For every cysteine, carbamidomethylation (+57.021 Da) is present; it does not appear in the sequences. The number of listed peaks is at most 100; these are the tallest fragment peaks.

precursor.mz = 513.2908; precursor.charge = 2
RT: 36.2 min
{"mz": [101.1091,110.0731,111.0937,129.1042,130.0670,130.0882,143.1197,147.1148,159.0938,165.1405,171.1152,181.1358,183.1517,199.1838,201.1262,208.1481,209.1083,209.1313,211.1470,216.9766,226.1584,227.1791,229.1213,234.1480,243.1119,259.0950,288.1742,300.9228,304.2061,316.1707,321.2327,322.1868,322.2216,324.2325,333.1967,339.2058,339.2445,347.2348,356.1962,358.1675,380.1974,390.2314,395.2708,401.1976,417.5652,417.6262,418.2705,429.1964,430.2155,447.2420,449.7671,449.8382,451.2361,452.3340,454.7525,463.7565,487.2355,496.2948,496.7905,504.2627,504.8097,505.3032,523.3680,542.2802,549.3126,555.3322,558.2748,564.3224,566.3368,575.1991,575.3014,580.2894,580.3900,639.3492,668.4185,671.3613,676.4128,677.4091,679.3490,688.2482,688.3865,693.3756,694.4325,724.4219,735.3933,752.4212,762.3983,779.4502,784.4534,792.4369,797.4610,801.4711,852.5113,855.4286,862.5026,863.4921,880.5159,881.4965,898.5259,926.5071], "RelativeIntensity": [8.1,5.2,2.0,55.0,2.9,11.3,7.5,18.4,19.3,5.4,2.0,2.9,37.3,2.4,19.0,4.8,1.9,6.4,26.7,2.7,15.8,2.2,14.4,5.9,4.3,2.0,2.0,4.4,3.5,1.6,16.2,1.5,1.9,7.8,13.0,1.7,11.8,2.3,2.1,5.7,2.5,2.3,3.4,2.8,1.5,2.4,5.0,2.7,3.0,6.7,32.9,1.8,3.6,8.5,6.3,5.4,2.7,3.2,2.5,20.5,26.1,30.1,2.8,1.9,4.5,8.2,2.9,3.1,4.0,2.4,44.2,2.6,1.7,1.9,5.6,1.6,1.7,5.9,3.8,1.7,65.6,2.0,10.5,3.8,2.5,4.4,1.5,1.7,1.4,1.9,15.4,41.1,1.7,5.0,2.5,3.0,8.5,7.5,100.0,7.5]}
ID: VEELHAISK
Reliability: 99%
Mods: none
Elemental formula: C45H76N12O15
Monoisotopic mass: 1024.5553 Da
Precursor error: +11.4 ppm
Intensity explained: 23%
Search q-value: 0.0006
Observed mass: 1024.567 Da
Cleavage: one end was not made by the enzyme
Order taken from the database: none
Ion assignments: 147.1148 y1, 234.1480 y2, 347.2348 y3, 418.2705 y4, 555.3322 y5, 668.4185 y6, 797.4610 y7, 926.5071 y8, 463.7565 y8++, 229.1213 b2, 358.1675 b3, 679.3490 b6, 792.4369 b7, 129.1042 y1-H2O, 130.0882 y1-NH3, 779.4502 y7-H2O, 390.2314 y7-H2O++, 454.7525 y8-H2O++, 201.1262 a2, 101.1091 immonium K, 110.0731 immonium H

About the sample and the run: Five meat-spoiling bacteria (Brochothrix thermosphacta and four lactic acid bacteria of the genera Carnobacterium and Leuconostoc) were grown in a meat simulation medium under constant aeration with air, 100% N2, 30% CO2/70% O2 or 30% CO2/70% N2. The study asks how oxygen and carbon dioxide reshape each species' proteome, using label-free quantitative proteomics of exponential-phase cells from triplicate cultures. Recorded for this sample: material: bacterial cells; medium: meat simulation medium; time: exponential growth phase. The protein sample was treated with trypsin for digestion. Instrument used: Q Exactive HF-X. Fragmentation used: HCD.